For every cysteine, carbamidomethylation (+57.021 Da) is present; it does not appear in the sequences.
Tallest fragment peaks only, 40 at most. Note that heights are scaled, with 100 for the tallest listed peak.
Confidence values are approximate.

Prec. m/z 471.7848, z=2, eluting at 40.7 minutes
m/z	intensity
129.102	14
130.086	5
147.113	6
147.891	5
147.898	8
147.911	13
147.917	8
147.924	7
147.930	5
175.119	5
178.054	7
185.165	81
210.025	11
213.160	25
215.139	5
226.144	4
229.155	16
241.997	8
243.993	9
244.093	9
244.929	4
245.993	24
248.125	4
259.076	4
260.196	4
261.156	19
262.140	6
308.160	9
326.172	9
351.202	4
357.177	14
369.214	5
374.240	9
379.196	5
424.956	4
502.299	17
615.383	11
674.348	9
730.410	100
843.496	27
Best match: VIDQLINK
Match probability: 98%
Lower-ranked matches: nothing close
Mods: none | Theoretical neutral mass: 941.5546 Da | Bond coverage: 6 of 7 | Source protein: DNA-binding response regulator, LuxR family (cbdbA647, A0A916KM50) | Protein positions: 138-145 | Residues whose order the peaks leave open: Q4-L5
Ion assignments: 129.102 -> y1-H2O; 130.086 -> y1-NH3; 147.113 -> y1; 185.165 -> a2; 213.160 -> b2; 244.093 -> internal DQ; 261.156 -> y2; 357.177 -> internal IDQ; 374.240 -> y3; 615.383 -> y5; 730.410 -> y6; 843.496 -> y7

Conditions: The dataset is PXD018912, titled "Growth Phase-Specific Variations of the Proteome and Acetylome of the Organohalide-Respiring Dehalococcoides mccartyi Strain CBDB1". Species of origin: Dehalococcoides mccartyi CBDB1. Urea lysis with freeze/thaw and sonication, DTT/IAA, trypsin digestion, C18 desalting; acetyl-lysine peptides enriched with PTMScan antibody beads; nanoLC C18 100 min gradient, Orbitrap Fusion or Q Exactive HF, HCD data-dependent acquisition. Experimental condition: strain: CBDB1; material: cells; medium: carbonate-buffered synthetic medium with acetate, hydrogen and 1,2,3-trichlorobenzene. Proteins were proteolysed with trypsin.